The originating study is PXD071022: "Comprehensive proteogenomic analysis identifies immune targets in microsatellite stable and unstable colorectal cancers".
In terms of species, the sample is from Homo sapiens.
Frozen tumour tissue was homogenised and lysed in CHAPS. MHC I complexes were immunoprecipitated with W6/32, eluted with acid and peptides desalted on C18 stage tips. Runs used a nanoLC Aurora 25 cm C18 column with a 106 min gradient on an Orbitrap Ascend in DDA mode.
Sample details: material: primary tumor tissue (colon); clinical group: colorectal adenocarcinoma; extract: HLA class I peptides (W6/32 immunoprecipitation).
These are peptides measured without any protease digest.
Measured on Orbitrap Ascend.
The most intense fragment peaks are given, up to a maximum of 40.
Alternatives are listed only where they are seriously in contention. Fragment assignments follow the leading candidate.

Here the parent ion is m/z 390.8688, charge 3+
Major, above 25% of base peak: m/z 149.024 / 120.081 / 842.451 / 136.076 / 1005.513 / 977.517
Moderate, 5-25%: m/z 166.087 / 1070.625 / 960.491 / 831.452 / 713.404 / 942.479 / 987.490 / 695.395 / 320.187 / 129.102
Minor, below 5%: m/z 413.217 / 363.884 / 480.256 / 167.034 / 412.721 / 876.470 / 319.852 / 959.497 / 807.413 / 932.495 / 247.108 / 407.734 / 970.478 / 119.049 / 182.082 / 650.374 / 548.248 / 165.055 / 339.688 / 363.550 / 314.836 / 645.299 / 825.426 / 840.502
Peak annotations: 166.087: y(1)+ +F | 713.404: b(6)+ | 842.451: b(7)+ +E | 1005.513: b(8)+ +Y | 695.395: b(6)-H2O+ | 825.426: b(7)-NH3+ | 412.721: b(7)-H2O++ | 413.217: b(7)-NH3++ | 987.490: b(8)-H2O+ | 977.517: a(8)+ | 120.081: immonium F | 136.076: immonium Y
Interpretation: RKKNGEEYF, 90%
Mods: none
Molecular formula: C52H79N15O16
Share of listed intensity explained: 50%
Observed mass: 1169.585 Da